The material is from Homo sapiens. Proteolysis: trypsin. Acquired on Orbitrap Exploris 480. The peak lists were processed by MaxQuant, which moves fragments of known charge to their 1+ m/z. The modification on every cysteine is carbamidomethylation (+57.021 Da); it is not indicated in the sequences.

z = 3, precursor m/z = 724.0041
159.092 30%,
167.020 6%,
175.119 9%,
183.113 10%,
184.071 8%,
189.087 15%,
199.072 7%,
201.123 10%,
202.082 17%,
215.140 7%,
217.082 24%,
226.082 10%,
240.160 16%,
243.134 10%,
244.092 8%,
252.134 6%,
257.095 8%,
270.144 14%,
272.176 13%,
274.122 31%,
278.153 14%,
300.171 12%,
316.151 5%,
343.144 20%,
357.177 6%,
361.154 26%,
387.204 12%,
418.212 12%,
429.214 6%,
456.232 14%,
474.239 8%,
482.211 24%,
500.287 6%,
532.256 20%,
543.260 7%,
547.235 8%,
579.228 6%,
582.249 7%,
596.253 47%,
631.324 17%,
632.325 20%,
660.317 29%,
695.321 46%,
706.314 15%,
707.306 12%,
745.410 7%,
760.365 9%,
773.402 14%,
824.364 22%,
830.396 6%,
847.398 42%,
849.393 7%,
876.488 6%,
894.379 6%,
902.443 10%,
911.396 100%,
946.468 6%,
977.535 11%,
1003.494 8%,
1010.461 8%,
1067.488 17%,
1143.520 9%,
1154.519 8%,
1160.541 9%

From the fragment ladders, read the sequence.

The 3+ precursor at m/z 724.0041 corresponds to a neutral mass of 2168.990 Da.

From the C-terminus, the y series, with water plus one proton (19.018) as its origin:
y2 278.153: +259.135 = possibly K + M (order not shown)
y4 482.211: +204.058 = possibly G + M(+15.99) (order not shown)
y5 596.253: +114.042 = N
y6 695.321: +99.068 = V
y7 824.364: +129.043 = E
y8 911.396: +87.032 = S
y9 1010.461: +99.065 = V
y10 1067.488: +57.027 = G
y11 1154.519: +87.031 = S
From the final y ion to the full peptide (MH+): 1015.48 = a stretch that the mass alone does not identify

The b series is read from the N-terminus and starts from a proton (1.007):
b2 274.122: +273.115 = possibly C(+57.02) + L/I, or S + W (order not shown)
b3 361.154: +87.032 = S
b4 474.239: +113.085 = L/I
b5 660.317: +186.078 = W
b6 773.402: +113.085 = L/I
b7 902.443: +129.041 = E
b ion 1160.541: +258.098 = a gap consistent with E + E

Given the precursor mass, the b ion at 902.443 and the y ion at 1154.519 break bonds that are 114.04 apart: N

Putting the steps together: [gap 273.115]SLWLENSGVSEVN[gap 204.058][gap 259.135]. This is not a full sequence. Leu and Ile weigh the same, so both are written L.

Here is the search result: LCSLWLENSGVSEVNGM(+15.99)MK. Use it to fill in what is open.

Gap 273.115 -> LC(+57.02) (273.115)
Gap 204.058 -> GM(+15.99) (204.057)
Gap 259.135 -> MK (259.135)
Its calculated mass is 2168.990 Da, and the precursor gives 2168.990.

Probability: 0.95
Marked peaks:
* 278.153 = y2
* 482.211 = y4
* 596.253 = y5
* 695.321 = y6
* 824.364 = y7
* 911.396 = y8
* 1010.461 = y9
* 1067.488 = y10
* 1154.519 = y11
* 274.122 = b2
* 361.154 = b3
* 474.239 = b4
* 660.317 = b5
* 773.402 = b6
* 902.443 = b7
* 1160.541 = b10
* 418.212 = y4-CH4SO
* 532.256 = y5-CH4SO
* 579.228 = y5-NH3
* 631.324 = y6-CH4SO
* 760.365 = y7-CH4SO
* 847.398 = y8-CH4SO
* 946.468 = y9-CH4SO
* 1003.494 = y10-CH4SO
* 343.144 = b3-H2O
* 456.232 = b4-H2O
* 1143.520 = b10-NH3
* 632.325 = a5
* 745.410 = a6
* 183.113 = int SL-H2O
* 184.071 = int NS-H2O
* 189.087 = int SE-CO
* 199.072 = int SE-H2O
* 201.123 = int SL
* 202.082 = int NS
* 215.140 = int LE-CO
* 217.082 = int SE
* 226.082 = int EN-H2O
* 243.134 = int LE
* 244.092 = int EN
* 272.176 = int LW-CO
* 300.171 = int LW
* 316.151 = int VSE
* 357.177 = int LEN
* 387.204 = int SLW
* 429.214 = int WLE
* 500.287 = int SLWL
* 543.260 = int WLEN
* 547.235 = int CSLW
* 159.092 = imm(W)